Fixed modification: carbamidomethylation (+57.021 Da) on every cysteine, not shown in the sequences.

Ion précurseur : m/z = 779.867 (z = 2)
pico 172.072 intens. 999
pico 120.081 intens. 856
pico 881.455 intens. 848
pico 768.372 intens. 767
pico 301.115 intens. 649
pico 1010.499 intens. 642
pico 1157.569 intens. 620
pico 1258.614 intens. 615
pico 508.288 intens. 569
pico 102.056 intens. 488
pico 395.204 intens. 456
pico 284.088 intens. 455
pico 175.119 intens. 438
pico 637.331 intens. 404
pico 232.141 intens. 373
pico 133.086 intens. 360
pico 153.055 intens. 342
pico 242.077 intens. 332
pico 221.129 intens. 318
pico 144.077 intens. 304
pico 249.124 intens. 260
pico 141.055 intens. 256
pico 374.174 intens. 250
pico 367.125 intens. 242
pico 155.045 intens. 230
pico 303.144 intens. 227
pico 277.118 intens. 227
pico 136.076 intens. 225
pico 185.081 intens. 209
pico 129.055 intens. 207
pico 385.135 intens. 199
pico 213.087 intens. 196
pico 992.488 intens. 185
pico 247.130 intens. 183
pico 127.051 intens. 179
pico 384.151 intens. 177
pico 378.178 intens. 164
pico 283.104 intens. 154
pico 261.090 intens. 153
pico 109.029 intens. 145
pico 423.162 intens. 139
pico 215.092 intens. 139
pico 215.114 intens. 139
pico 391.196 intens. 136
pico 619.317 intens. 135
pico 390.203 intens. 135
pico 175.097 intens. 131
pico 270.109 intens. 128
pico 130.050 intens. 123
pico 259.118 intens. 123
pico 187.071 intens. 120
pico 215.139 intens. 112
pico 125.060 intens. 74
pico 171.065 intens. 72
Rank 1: NGETFQ[Deamidated]LMELYGR [99%]
Mods: deamidation on Q6 | Chemical formula: C68H103N17O23S | Monoisotopic mass: 1557.7133 Da | Precursor neutral mass: 1557.719 Da | Order not fixed by the main ion series: N1-G2
Matched peaks:
102.056 immonium E
120.081 immonium F
136.076 immonium Y
144.077 a2
155.045 b2-NH3
172.072 b2
175.119 y1
187.071 internal GE
215.114 y2-NH3
221.129 internal TF-CO
232.141 y2
249.124 internal TF
261.090 internal ME
277.118 internal FQ[Deamidated]
283.104 b3-H2O
284.088 b3-NH3
301.115 b3
374.174 internal Q[Deamidated]LM
378.178 y3-NH3
384.151 b4-H2O
385.135 b4-NH3
390.203 internal FQ[Deamidated]L
395.204 y3
508.288 y4
619.317 y5-H2O
637.331 y5
768.372 y6
881.455 y7
992.488 y8-H2O
1010.499 y8
1157.569 y9
1258.614 y10

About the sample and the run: The sample was obtained from Rattus norvegicus. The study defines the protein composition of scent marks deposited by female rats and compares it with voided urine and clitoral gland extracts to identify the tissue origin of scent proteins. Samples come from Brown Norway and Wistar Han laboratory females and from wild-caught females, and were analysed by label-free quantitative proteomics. Experimental condition: method: nanoLC-MS/MS, data-dependent acquisition, label-free. Digested with trypsin.